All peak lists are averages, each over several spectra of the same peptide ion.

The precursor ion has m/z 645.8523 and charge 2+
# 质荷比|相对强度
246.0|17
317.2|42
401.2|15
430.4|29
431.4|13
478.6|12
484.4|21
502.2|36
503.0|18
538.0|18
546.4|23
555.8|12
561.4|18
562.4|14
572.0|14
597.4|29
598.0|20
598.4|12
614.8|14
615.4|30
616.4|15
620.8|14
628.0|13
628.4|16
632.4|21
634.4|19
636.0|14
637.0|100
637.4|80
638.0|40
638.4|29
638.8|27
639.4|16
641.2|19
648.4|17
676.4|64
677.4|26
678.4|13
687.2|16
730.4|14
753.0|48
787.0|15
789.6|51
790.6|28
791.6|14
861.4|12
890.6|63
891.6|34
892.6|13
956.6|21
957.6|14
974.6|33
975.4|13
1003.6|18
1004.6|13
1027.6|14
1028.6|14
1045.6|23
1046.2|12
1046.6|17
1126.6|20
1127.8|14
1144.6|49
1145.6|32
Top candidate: GTELTLDMLAVK (prob. 0.99)
Modified residues: none | Theoretical neutral mass: 1289.6901 Da | Order taken from the database: G1-E3
Peak annotations: y3 +AVK = 317.2 | y4 +L = 430.4 | y5 +M = 561.4 | y6 +D = 676.4 | y7 +L = 789.6 | y8 +T = 890.6 | y9 +L = 1003.6 | b4 = 401.2 | b6 +TL = 615.4 | b7 +D = 730.4 | b8 +M = 861.4 | b9 +L = 974.6 | b10 +A = 1045.6 | b11 +V = 1144.6 | b5-H2O = 484.4 | b6-H2O = 597.4 | b9-H2O = 956.6 | b10-H2O = 1027.6 | b11-H2O = 1126.6 | b5 or y9++ = 502.2 | precursor-H2O++ = 637.0 | b6 iso1 = 616.4 | y6 iso1 = 677.4 | y7 iso1 = 790.6 | y8 iso1 = 891.6 | b9-H2O iso1 = 957.6 | b9 iso1 = 975.4 | y9 iso1 = 1004.6 | b11 iso1 = 1145.6

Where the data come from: The sample was sourced from Danio rerio. The fragments were produced by CID. Expect fragment mass errors of up to 0.5 m/z.